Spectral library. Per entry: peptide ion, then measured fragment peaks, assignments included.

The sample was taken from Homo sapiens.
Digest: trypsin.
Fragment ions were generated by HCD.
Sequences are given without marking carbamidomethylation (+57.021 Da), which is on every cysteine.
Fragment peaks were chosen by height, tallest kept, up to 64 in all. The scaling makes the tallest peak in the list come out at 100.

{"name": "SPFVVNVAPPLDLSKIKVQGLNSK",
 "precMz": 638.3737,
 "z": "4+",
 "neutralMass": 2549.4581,
 "mz_values": [120.081,129.102,141.102,147.113,157.097,183.149,185.092,186.124,201.124,214.119,216.134,219.149,229.118,234.144,244.166,245.128,247.144,251.121,279.170,313.187,326.171,332.161,342.148,344.196,348.187,360.159,403.233,423.224,431.229,439.255,443.265,502.300,518.293,526.286,530.297,547.327,557.310,579.680,601.368,626.328,627.312,629.326,644.339,646.352,657.907,715.421,726.382,743.407,745.420,751.435,771.964,793.399,811.985,814.442,820.490,846.506,857.918,860.012,869.017,873.515,986.602,1201.725,1273.467,1314.798],
 "intensity_values": [41,25,10,9,17,21,17,13,18,30,12,11,27,12,9,12,10,14,15,14,32,46,8,22,23,8,24,30,46,8,11,10,27,8,30,11,8,46,9,10,13,16,100,27,12,24,10,57,39,17,16,14,12,14,77,10,14,10,98,29,21,20,11,9],
 "ann": ["immonium F","y1-H2O","","y1","a2","","b2","internal VN-CO","internal LS","internal VN","y2-H2O","internal FV-CO","internal LD","y2","","internal PF","internal FV","","","internal VVN","internal PLD","b3","","internal PFV","y3","","a4","internal PPLD","b4","internal PLDL","y4-H2O","a5","y5","internal PLDLS","b5","y15+++","internal PFVVN","y16+++","y11++","b6-H2O","b6-NH3","y6-NH3","b6","y6","y12++","y13++","b7-NH3","b7","y7","","y14++","","","b8","y15++","","","y16-H2O++","y16++","y8","y9","y11","","y12"]}
Confidence: secure

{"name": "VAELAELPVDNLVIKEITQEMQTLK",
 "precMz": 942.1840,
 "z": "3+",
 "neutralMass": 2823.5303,
 "mz_values": [110.071,120.081,129.102,136.076,143.118,147.113,167.068,169.134,171.113,185.129,197.129,201.087,215.139,243.134,244.076,272.070,295.109,296.161,300.155,314.171,361.246,371.192,380.181,385.208,413.239,427.258,431.140,443.215,456.276,484.276,501.139,539.286,613.317,722.877,802.096,837.422,868.458,912.826,933.487,978.506,998.198,1028.475,1050.074,1050.576,1060.559,1087.028,1088.993,1091.568,1106.619,1107.118,1120.563,1162.629,1171.138,1171.642,1206.658,1220.618,1220.981,1255.632,1256.111,1263.699,1373.689,1461.784,1462.818,1899.991],
 "intensity_values": [11,5,11,5,10,6,6,4,22,4,6,11,11,8,12,5,5,4,34,15,9,7,5,9,11,4,4,5,5,6,5,7,8,4,4,6,4,4,30,6,6,5,69,100,4,10,4,5,24,39,5,7,6,29,21,7,4,7,4,6,6,5,5,4],
 "ann": ["","","y1-H2O","","a2","y1","","","b2","","","","","","","","","internal AEL-H2O","b3","internal AEL","y3","","","internal AELA","b4","internal LAEL","","internal ELAE","","b5","","internal PVDNL","b6","","","","","","","","","","y18++","y18++ M+1","","","","y9","y19++","y19++ M+1","","y20-NH3++","y20++","","y21++","y10","","","","","","y12","",""]}
Confidence: secure